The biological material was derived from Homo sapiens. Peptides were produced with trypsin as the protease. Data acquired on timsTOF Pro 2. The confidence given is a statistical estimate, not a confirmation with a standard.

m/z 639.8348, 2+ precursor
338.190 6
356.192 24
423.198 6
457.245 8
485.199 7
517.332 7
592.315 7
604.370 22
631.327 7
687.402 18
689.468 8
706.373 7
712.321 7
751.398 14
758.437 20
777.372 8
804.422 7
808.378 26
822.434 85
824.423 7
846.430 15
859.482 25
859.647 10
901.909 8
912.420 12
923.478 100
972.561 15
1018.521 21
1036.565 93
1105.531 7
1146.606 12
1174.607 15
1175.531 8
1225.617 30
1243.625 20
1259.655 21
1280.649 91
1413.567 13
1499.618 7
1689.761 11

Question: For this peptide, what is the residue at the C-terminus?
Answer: K (lysine).

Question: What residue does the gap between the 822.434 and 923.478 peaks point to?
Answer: For a gap of 101.044, the match is threonine (T), with residue mass 101.048.

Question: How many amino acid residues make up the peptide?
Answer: Peptide length = 12 residues.

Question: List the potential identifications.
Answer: NQLTAM(ox)SSVLAK (99%)

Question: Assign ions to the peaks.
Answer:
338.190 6 n/a
356.192 24 b3
423.198 6 n/a
457.245 8 n/a
485.199 7 n/a
517.332 7 y5
592.315 7 n/a
604.370 22 y6
631.327 7 precursor-17(2+)
687.402 18 y7-64
689.468 8 n/a
706.373 7 n/a
712.321 7 n/a
751.398 14 y7
758.437 20 y8-64
777.372 8 n/a
804.422 7 y8-18
808.378 26 n/a
822.434 85 y8
824.423 7 n/a
846.430 15 n/a
859.482 25 y9-64
859.647 10 n/a
901.909 8 n/a
912.420 12 n/a
923.478 100 y9
972.561 15 y10-64
1018.521 21 n/a
1036.565 93 y10
1105.531 7 n/a
1146.606 12 y11-18
1174.607 15 n/a
1175.531 8 n/a
1225.617 30 n/a
1243.625 20 n/a
1259.655 21 n/a
1280.649 91 n/a
1413.567 13 n/a
1499.618 7 n/a
1689.761 11 n/a

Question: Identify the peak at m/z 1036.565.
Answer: The identity of the m/z 1036.565 peak is y10: the last 10 residues (LTAMSSVLAK), charge 1+.

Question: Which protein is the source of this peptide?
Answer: Eukaryotic translation initiation factor 3 subunit A (EIF3A, Q14152), residues 521 to 532.

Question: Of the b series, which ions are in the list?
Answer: b3.